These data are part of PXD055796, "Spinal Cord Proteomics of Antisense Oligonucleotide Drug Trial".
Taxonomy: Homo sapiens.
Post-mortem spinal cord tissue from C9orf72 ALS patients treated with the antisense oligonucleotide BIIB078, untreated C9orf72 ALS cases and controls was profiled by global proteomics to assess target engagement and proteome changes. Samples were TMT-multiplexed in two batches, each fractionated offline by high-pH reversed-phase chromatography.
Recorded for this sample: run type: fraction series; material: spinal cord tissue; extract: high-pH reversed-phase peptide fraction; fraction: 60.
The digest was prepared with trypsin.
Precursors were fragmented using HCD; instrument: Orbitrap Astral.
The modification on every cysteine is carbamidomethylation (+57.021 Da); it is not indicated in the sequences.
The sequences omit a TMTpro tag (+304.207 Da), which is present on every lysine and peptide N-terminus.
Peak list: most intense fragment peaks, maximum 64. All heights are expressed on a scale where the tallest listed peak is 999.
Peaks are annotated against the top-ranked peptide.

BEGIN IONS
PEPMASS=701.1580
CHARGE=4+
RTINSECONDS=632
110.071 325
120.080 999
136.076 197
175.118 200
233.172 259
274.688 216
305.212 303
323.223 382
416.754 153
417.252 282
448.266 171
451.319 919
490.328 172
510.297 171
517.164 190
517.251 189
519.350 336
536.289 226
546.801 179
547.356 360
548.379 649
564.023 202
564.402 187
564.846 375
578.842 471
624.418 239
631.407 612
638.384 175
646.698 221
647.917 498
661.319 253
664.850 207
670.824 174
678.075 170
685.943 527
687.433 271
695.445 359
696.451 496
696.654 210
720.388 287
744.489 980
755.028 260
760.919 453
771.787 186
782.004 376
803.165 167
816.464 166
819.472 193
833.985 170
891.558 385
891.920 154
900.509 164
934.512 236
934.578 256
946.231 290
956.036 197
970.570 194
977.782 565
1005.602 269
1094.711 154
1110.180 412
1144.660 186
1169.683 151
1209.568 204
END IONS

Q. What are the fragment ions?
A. [(451.319, "y1+ +K"), (274.688, "y2++ +P"), (519.350, "y4++ +GK"), (1094.711, "y5+ +G"), (647.917, "y7++ +SL"), (696.451, "y8++ +P"), (956.036, "y13++"), (631.407, "b3+ +IVN"), (744.489, "b4+ +I"), (891.558, "b5+ +F"), (1005.602, "b6+ +N"), (687.433, "y8-H2O++"), (696.654, "precursor-H2O++++"), (120.080, "immonium F"), (305.212, "intact tag")]

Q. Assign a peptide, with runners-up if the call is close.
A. IVNIFNGTSCPSLGGKPK
Match confidence: 0.99
Close rivals: none found

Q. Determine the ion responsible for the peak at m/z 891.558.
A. The peak at m/z 891.558 comes from b5+, that is, the first 5 residues (IVNIF), charge 1+.

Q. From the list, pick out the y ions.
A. y1, y2, y4, y5, y7, y8 and y13.

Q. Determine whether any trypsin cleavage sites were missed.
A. Missed cleavages: none.

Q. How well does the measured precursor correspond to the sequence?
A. A theoretical m/z of 701.1596 puts the error at -2.2 ppm.